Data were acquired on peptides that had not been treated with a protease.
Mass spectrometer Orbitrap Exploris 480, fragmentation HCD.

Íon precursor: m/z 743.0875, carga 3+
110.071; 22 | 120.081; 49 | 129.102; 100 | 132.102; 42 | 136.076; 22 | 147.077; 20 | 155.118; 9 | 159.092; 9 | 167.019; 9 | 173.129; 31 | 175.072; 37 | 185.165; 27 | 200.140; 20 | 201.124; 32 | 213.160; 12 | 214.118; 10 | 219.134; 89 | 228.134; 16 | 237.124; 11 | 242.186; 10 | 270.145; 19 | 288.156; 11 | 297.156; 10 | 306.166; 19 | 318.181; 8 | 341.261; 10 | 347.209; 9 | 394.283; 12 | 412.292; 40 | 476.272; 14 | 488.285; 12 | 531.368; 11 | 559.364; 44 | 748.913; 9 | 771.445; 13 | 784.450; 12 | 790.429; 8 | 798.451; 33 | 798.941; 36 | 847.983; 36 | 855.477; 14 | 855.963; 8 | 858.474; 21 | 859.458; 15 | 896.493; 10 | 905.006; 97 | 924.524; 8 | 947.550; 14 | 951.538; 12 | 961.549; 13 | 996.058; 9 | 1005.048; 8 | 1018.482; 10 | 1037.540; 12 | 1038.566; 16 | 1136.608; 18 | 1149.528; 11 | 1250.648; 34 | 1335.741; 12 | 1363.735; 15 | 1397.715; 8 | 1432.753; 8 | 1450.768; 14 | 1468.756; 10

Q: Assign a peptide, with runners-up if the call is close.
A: VLKAFPDSPGLNRTVVNISSL (confidence 0.99)

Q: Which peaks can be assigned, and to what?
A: immonium F = 120.08; y1 = 132.10; int SS-CO = 147.08; int SS = 175.07; a2 = 185.17; int KA = 200.14; y2-H2O = 201.12; b2 = 213.16; int VN = 214.12; y2 = 219.13; int LN = 228.13; int LK = 242.19; y3-H2O = 288.16; y3 = 306.17; int KAF = 347.21; b4-H2O = 394.28; b4 = 412.29; a5 = 531.37; b5 = 559.36; b14 2+ = 748.91; b7 = 771.45; b15 2+ = 798.45; b16 2+ = 847.98; b8 = 858.47; b17-NH3 2+ = 896.49; b17 2+ = 905.01; b18 2+ = 961.55; b19-H2O 2+ = 996.06